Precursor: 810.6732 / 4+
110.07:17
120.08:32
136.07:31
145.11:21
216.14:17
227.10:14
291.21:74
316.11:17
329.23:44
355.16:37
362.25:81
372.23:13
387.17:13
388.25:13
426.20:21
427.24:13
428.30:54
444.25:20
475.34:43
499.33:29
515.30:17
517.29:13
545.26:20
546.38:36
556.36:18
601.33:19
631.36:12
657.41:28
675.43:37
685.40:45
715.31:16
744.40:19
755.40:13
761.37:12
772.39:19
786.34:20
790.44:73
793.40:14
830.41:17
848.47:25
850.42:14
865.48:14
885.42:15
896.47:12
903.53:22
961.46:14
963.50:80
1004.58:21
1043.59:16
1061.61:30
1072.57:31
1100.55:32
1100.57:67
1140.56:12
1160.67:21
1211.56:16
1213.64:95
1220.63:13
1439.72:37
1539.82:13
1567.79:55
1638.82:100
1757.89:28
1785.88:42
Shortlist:
1) [iTRAQ4plex]-AIVAGEYDHLPEQAFYMVGTIDEALAK[iTRAQ4plex] | 0.50
2) [iTRAQ4plex]-AIVAGEYDHLPEQAFYMVGTIDEAIAK[iTRAQ4plex] | 0.50
The sequence fits with Ile and with Leu.
Interpreted peaks, taking the likeliest candidate: 291.21 y1 +K[iTRAQ4plex]; 362.25 y2 +A; 475.34 y3 +L; 546.38 y4 +A; 675.43 y5 +E; 790.44 y6 +D; 903.53 y7 +I; 1004.58 y8 +T; 1061.61 y9 +G; 1160.67 y10 +V; 216.14 b1 +[iTRAQ4plex]-A; 329.23 b2 +I; 428.30 b3 +V; 499.33 b4 +A; 556.36 b5 +G; 685.40 b6 +E; 848.47 b7 +Y; 963.50 b8 +D; 1100.55 b9 +H; 1213.64 b10 +L; 1439.72 b12 +PE; 1567.79 b13 +Q; 1638.82 b14 +A; 1785.88 b15 +F; 657.41 y5-H2O; 1043.59 y9-H2O; 1757.89 a15; 316.11 internal-DEA; 426.20 internal-PEQA; 110.07 imm H; 120.08 imm F; 136.07 imm Y

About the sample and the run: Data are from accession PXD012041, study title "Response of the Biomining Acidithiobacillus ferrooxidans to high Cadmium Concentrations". The sample under study is from Acidithiobacillus ferrooxidans ATCC 53993. Sample conditions: strain: ATCC 53993; material: cells; itraq mix: control (114), adapted to 100 mM CdSO4 (115), 60 min shock in 75 mM CdSO4 (116). Protease: trypsin. The mass spectrometer was TripleTOF 5600.